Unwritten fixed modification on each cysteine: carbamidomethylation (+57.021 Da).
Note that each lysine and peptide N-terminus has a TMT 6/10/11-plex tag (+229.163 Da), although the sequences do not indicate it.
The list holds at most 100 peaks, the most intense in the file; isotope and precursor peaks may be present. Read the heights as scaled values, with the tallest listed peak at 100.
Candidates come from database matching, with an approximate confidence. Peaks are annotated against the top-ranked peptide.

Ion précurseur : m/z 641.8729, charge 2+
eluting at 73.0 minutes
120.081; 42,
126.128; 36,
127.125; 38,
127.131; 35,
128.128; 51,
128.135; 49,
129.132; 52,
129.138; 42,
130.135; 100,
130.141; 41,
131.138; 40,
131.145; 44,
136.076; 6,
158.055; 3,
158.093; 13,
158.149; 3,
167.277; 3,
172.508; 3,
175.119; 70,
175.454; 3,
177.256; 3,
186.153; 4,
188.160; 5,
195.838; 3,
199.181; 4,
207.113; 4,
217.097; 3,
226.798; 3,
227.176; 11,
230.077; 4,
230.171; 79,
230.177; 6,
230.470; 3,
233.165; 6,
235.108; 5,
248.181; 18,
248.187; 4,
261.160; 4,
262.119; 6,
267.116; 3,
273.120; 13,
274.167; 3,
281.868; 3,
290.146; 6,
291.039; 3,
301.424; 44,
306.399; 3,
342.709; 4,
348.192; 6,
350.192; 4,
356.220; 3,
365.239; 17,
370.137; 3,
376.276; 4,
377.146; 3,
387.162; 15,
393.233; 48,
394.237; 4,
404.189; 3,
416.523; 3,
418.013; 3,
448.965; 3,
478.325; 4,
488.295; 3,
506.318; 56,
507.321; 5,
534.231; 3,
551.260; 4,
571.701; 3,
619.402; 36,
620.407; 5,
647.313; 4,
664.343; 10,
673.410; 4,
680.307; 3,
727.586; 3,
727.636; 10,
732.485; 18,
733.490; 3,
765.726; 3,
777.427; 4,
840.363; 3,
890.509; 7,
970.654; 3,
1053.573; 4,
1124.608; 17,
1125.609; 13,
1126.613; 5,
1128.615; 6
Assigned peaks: 175.12 (y1+ +R), 290.15 (y2+ +D), 404.19 (y3+ +N), 551.26 (y4+ +F), 664.34 (y5+ +L), 777.43 (y6+ +I), 890.51 (y7+ +L), 393.23 (b1+ +Y), 506.32 (b2+ +L), 619.40 (b3+ +I), 732.49 (b4+ +L), 158.09 (y1-NH3+), 273.12 (y2-NH3+), 387.16 (y3-NH3+), 534.23 (y4-NH3+), 647.31 (y5-NH3+), 365.24 (a1+), 478.33 (a2+), 199.18 (internal-LI-CO), 227.18 (internal-LI), 230.08 (internal-ND), 233.17 (internal-LF-CO), 261.16 (internal-LF), 262.12 (internal-FN), 377.15 (internal-FND), 120.08 (imm. F), 136.08 (imm. Y), 230.17 (cleaved tag), 126.13 (reporter), 127.13 (reporter), 127.13 (reporter), 128.13 (reporter), 128.14 (reporter), 129.13 (reporter), 129.14 (reporter), 130.14 (reporter), 130.14 (reporter), 131.14 (reporter), 131.15 (reporter), 394.24 (b1+ isotope), 507.32 (b2+ isotope), 620.41 (b3+ isotope), 733.49 (b4+ isotope)
Possible peptides:
1. YLILFNDR (99%)
PTMs: only the fixed ones | Elemental formula: C58[13C]4H96N13[15N]O15 | Calculated mass: 1281.7284 Da | Precursor error: +2.2 ppm | Share of listed intensity explained: 81% | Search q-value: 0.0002 | Source protein: FYVE, RhoGEF and PH domain-containing protein 1 (Fgd1, P52734) | Protein positions: 610-617 | Neutral mass: 1281.731 Da

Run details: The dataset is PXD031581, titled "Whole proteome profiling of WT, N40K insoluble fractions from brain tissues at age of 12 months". The sample was obtained from Mus musculus. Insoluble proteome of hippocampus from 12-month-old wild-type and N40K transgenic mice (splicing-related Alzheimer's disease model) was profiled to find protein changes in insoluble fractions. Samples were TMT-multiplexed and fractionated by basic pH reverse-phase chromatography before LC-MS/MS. The sample: run type: fraction series; material: hippocampus; time: 12 months of age; extract: RIPA-insoluble fraction (8 M urea, 2% SDS); tmt mix: wild type and N40K transgenic; fraction: 36. Proteolysis: trypsin. Mass spectrometer: Q Exactive HF. Fragmentation method: HCD.